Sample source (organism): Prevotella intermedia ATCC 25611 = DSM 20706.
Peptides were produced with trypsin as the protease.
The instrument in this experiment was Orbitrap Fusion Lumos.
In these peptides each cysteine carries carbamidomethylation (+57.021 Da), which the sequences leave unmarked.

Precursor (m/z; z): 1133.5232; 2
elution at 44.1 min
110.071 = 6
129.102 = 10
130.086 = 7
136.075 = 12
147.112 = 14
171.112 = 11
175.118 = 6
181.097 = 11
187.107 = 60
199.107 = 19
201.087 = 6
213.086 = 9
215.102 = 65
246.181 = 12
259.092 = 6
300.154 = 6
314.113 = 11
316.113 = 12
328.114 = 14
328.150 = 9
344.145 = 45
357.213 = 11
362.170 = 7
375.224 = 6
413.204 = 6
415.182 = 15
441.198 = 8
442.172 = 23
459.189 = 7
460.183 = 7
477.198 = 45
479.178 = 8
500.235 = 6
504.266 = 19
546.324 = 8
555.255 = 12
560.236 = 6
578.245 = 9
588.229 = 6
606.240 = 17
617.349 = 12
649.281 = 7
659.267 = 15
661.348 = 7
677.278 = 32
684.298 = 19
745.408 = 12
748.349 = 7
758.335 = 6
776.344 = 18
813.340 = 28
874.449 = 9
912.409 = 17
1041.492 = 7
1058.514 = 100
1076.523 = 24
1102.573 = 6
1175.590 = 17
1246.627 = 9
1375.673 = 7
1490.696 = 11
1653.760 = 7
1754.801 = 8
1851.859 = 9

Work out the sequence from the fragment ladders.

Precursor record: m/z 1133.5232 | charge 2+ | neutral mass 2265.032 Da.

y series | from C-terminus | start H2O + H+ (19.018):
y1 147.112: +128.094 = K
y2 246.181: +99.069 = V
y3 375.224: +129.043 = E
y4 504.266: +129.042 = E
y5 617.349: +113.083 = L/I
y6 745.408: +128.059 = Q
y7 874.449: +129.041 = E
y(n) 1076.523: +202.074 = tentatively A + M, or D + S, order unknown
y(n) 1175.590: +99.067 = V
y(n) 1246.627: +71.037 = A
y(n) 1375.673: +129.046 = E
y(n) 1490.696: +115.023 = D
y(n) 1653.760: +163.064 = Y
y(n) 1754.801: +101.041 = T
y(n) 1851.859: +97.058 = P
Going from the last y ion to the whole peptide (MH+): 414.18 = unidentified residues

From a start of one proton (1.007), the b ions read from the N-terminal end:
b2 215.102: +214.095 = tentatively D + V, order unknown
b3 344.145: +129.043 = E
b4 415.182: +71.037 = A
b(n) 776.344: +361.162 = unidentified residues

These singly charged ions give only part of the sequence: <214.095>EAPTYDEAV<202.074>EQLEEVK. Leu and Ile weigh the same, so both are written L.

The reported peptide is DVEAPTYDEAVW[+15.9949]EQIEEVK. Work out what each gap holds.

214.095 = DV (calculated 214.095)
202.074 = W[+15.9949] (calculated 202.074)
Total: 2265.032 Da calculated, 2265.032 Da from the precursor.

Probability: 0.90
Fragment assignments: 129.102: y1-H2O, 130.086: y1-NH3, 136.075: Y immonium, 147.112: y1, 171.112: int(AV), 181.097: int(PT-H2O), 187.107: a2, 199.107: int(PT), 201.087: int(EA), 215.102: b2, 246.181: y2, 259.092: int(EE), 300.154: int(VEA), 316.113: int(DEA), 344.145: b3, 357.213: y3-H2O, 362.170: int(PTY), 375.224: y3, 415.182: b4, 442.172: int(W[+15.9949]EQ-H2O), 460.183: int(W[+15.9949]EQ), 477.198: int(PTYD), 479.178: int(YDEA), 500.235: int(EQIE), 504.266: y4, 606.240: int(PTYDE), 617.349: y5, 677.278: int(PTYDEA), 745.408: y6, 748.349: a7, 758.335: b7-H2O, 776.344: b7, 874.449: y7, 1058.514: y8-H2O, 1076.523: y8, 1175.590: y9, 1246.627: y10, 1375.673: y11, 1490.696: y12, 1653.760: y13, 1754.801: y14, 1851.859: y15